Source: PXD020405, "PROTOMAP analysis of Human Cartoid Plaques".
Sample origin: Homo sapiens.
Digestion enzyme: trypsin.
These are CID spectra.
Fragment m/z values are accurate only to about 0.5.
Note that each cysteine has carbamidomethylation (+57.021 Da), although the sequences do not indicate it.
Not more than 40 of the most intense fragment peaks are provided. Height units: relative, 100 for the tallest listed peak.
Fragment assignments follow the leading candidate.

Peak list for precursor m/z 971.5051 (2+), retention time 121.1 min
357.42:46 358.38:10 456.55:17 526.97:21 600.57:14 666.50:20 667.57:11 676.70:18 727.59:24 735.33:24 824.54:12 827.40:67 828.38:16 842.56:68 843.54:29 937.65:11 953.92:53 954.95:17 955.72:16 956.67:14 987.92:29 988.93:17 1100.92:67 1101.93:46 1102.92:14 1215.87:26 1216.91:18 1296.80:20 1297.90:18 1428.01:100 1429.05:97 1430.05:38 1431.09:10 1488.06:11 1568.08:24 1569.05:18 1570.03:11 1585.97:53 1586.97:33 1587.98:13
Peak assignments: y3 = 357.42, y3 M+1 = 358.38, y4 = 456.55, b9++ = 526.97, b10++ = 600.57, b6 = 727.59, b7-H2O = 824.54, y15++ = 827.40, b7 = 842.56, b7 M+1 = 843.54, b8-H2O = 937.65, y9 = 987.92, y9 M+1 = 988.93, y10 = 1100.92, y10 M+1 = 1101.93, y11 = 1215.87, y11 M+1 = 1216.91, y13 = 1428.01, y13 M+1 = 1429.05, b14 = 1585.97, b14 M+1 = 1586.97
Peptide: [Formyl]-TCPKPDDLPFSTVVPLK
Match probability: 90%
PTMs: formylation on the N-terminus | Share of listed intensity explained: 69% | Organism: Homo sapiens | Neutral mass: 1940.996 Da